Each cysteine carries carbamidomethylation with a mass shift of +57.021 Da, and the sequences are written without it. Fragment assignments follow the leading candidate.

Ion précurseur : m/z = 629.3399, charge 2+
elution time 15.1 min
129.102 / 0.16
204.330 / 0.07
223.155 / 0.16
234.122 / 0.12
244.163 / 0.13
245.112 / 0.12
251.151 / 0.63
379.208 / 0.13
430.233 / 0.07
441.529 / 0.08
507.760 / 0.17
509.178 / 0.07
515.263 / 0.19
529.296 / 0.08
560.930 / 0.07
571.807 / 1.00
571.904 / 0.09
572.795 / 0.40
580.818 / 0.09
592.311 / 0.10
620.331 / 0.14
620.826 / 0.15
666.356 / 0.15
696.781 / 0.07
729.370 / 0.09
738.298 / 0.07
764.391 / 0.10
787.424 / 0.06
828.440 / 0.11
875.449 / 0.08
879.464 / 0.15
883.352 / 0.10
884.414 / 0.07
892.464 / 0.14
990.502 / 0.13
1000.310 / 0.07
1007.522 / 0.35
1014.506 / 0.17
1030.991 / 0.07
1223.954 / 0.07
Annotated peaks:
- 571.807: b10++
- 251.151: b2
- 572.795: y10++
- 1007.522: y9
- 1014.506: b9
- 507.760: b9++
- 223.155: a2
- 620.826: parent-NH3++
- 666.356: y6
- 879.464: y8
- 620.331: parent-H2O++
- 379.208: b3
- 990.502: y9-NH3
- 244.163: y2
- 828.440: b7
- 592.311: b5
- 729.370: b6
- 529.296: y5
- 430.233: y4
Sequence: LHQNVHVGEKP
ID confidence: firm
Competing matches: none close
Mass error: +2.1 ppm
Share of listed intensity explained: 69%
Residues the ladder does not order: N4-V5, G8-E9

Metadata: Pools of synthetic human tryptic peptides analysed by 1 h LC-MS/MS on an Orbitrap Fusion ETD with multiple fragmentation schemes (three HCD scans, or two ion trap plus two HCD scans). Sample details: run type: standard. Fragmentation used: HCD. Sample: chemically synthesised peptides.